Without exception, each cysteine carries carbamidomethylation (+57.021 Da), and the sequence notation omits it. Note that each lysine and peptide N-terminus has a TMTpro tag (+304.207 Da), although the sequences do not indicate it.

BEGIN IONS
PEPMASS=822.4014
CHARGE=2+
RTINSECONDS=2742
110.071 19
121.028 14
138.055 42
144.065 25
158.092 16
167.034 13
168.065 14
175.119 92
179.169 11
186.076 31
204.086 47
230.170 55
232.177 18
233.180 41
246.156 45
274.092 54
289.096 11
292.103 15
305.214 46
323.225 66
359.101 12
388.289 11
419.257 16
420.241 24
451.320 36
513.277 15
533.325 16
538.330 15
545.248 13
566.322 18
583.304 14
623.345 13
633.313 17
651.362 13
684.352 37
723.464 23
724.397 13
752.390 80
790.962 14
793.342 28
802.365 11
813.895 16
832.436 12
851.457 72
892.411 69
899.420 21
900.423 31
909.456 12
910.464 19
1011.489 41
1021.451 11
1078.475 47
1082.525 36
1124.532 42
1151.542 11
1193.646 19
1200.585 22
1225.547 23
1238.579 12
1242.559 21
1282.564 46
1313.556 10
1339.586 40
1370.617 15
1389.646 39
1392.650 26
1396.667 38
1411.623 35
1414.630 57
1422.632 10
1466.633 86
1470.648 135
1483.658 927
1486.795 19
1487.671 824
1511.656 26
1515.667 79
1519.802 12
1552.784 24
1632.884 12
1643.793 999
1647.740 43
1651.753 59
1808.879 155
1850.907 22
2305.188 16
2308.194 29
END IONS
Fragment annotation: 158.092: y1-NH3, 175.119: y1, 305.214: intact tag, 419.257: b2, 538.330: a3, 545.248: y4-NH3, 566.322: b3, 623.345: b4, 633.313: y5, 724.397: a5, 752.390: b5, 793.342: y6, 851.457: b6, 892.411: y7, 1011.489: b7, 1021.451: y8, 1078.475: y9, 1082.525: b8, 1225.547: y10, 1242.559: b9, 1282.564: y11, 1370.617: b10, 1643.793: prec
Best hit: GGFGEVCACQVR
How sure: 0.90
Formula: C62[13C]7H111N19[15N]2O21S2
Precursor mass error: +0.1 ppm
Cleavages seen: 11 of 11
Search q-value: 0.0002
Neutral mass: 1642.788 Da

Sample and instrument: The analysed material came from Rattus norvegicus. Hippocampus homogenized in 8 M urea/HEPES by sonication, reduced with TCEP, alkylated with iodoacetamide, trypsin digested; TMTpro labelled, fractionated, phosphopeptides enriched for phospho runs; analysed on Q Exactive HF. Sample details: material: hippocampus; time: aged (70 weeks old at start); tmt mix: ethanol gavage and water gavage rats; fraction: 22. For digestion, trypsin was used. For these measurements the instrument was Q Exactive HF.